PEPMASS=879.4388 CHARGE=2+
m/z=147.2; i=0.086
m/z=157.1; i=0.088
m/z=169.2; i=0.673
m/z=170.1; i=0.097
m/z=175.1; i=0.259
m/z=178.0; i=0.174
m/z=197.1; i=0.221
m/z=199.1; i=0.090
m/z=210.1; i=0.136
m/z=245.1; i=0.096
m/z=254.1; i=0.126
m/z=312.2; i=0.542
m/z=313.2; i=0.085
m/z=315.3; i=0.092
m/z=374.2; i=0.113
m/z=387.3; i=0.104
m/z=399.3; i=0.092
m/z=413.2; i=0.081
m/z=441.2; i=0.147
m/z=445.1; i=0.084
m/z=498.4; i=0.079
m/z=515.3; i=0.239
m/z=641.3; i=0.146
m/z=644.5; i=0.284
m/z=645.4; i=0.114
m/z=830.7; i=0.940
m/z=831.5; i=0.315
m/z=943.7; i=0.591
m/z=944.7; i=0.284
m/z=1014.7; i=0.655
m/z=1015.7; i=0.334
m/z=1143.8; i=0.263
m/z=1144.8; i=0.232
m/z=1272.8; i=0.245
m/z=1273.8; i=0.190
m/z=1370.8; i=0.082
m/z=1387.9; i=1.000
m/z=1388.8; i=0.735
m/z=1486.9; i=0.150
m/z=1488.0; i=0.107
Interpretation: SSPVDEEALWEQLVR (99%)
Mods: none
Molecular formula: C77H120N20O27
Calculated monoisotopic mass: 1756.8632 Da
Bonds covered: 9 of 14
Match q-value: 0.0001
Stretches of unproven order: S1-P3, E11-Q12, L13-R15
Fragment assignments:
y11+	1387.9
y6+	830.7
y11+ M+1	1388.8
y8+	1014.7
y7+	943.7
y8+ M+1	1015.7
y6+ M+1	831.5
y7+ M+1	944.7
y5+	644.5
y9+	1143.8
b2+ or y1+	175.1
y10+	1272.8
y9+ M+1	1144.8
y10+ M+1	1273.8
y12+	1486.9
b3-H2O+	254.1
y5+ M+1	645.4
y12+ M+1	1488.0
y3+	387.3
b2-H2O+	157.1
a2+	147.2
y11-NH3+	1370.8
y4-NH3+	498.4

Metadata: Digestion protease: trypsin. Fragmentation by HCD. The fragment scans are low resolution (about ±0.5 m/z).